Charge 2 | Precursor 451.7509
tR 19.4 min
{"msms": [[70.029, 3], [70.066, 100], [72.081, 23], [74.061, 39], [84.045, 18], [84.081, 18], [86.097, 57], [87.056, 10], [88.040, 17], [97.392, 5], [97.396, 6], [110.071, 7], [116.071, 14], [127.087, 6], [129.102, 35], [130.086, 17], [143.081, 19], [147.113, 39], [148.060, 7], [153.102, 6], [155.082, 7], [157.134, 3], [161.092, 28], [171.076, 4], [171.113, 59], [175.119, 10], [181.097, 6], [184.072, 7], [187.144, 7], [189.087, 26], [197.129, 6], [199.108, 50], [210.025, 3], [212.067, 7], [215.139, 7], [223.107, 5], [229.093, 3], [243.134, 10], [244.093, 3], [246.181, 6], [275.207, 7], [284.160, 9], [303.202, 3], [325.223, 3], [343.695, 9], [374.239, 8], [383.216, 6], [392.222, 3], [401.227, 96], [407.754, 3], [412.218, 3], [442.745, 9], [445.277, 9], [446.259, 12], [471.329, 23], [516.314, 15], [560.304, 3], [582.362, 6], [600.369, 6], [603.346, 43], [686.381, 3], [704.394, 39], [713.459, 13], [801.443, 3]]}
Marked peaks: 70.066 = immonium P, 72.081 = immonium V, 74.061 = a1, 84.081 = immonium K-NH3, 129.102 = y1-H2O, 130.086 = y1-NH3, 143.081 = int(AA), 147.113 = y1, 161.092 = int(TS-CO), 171.076 = int(TS-H2O), 171.113 = a2, 181.097 = b2-H2O, 189.087 = int(TS), 199.108 = b2, 246.181 = y2, 303.202 = y3, 343.695 = y8-H2O++, 374.239 = y4, 392.222 = y9-H2O++, 401.227 = y9++, 442.745 = precursor-H2O++, 445.277 = y5, 516.314 = y6, 603.346 = y7, 686.381 = y8-H2O, 704.394 = y8, 801.443 = y9
Ranked matches:
* TPTSAAAGVK: almost certain, 99%
Mods: none
Chemical formula: C38H67N11O14
Calculated monoisotopic mass: 901.4869 Da
Precursor error: +0.4 ppm
Matched intensity: 68%
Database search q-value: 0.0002
Protein match: Uncharacterized protein (PLOB_00048143, A0ABN8N208)
Residues: 1008-1017
Taxon: Porites lobata
Measured neutral mass: 901.487 Da

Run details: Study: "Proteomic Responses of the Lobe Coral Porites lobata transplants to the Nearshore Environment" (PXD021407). Species of origin: Porites lobata. Proteolysis was carried out with trypsin. Run on Q Exactive, fragmented with HCD.